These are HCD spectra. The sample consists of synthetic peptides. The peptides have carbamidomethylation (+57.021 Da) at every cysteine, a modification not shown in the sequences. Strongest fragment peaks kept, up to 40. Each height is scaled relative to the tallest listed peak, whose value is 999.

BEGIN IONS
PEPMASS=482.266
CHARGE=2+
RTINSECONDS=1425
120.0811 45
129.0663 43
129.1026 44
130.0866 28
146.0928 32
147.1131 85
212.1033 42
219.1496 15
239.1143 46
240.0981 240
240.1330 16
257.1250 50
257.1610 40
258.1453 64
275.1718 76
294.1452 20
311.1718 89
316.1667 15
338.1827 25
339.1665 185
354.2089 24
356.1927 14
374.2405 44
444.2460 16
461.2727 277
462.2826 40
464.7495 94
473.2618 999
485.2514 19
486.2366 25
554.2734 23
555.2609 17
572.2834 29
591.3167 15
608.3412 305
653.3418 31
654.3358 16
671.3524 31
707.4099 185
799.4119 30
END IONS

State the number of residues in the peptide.
Length: 8 residues.

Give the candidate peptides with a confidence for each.
QQVFSVQK
How sure: 99%
Alternatives: nothing close

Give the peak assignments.
147.1131 y1 +K
275.1718 y2 +Q
374.2405 y3 +V
461.2727 y4 +S
608.3412 y5 +F
707.4099 y6 +V
354.2089 y6 2+
257.1250 b2 +QQ
356.1927 b3 +V
129.1026 y1-H2O
130.0866 y1-NH3
257.1610 y2-H2O
258.1453 y2-NH3
444.2460 y4-NH3
591.3167 y5-NH3
239.1143 b2-H2O
240.0981 b2-NH3
338.1827 b3-H2O
339.1665 b3-NH3
485.2514 b4-H2O
486.2366 b4-NH3
572.2834 b5-H2O
671.3524 b6-H2O
799.4119 b7-H2O
473.2618 parent-H2O 2+
120.0811 immonium F

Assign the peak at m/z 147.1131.
At m/z 147.1131 the ion is y1, which denotes the last residue (K), charge 1+.